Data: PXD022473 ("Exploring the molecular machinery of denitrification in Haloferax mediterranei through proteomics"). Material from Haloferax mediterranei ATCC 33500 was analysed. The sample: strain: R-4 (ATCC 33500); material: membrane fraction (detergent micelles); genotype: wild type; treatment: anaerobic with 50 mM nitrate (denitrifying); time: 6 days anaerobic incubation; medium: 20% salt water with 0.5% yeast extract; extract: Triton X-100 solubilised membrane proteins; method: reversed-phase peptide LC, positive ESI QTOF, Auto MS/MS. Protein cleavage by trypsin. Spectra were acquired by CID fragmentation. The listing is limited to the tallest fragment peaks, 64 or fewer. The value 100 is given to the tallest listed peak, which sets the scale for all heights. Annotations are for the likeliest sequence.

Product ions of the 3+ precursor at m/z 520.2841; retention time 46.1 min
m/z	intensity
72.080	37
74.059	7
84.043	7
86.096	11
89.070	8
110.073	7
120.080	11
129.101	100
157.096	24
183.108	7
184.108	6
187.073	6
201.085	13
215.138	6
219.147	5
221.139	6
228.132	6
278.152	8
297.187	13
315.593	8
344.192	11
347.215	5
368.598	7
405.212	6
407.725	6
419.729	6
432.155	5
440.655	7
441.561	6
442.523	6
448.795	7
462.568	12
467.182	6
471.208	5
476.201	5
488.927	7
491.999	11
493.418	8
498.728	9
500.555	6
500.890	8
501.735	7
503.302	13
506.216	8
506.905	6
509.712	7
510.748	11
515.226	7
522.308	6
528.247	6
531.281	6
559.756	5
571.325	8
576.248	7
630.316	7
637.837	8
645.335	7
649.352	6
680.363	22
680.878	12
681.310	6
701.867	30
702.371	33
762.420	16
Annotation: none
Candidate peptides: no confident match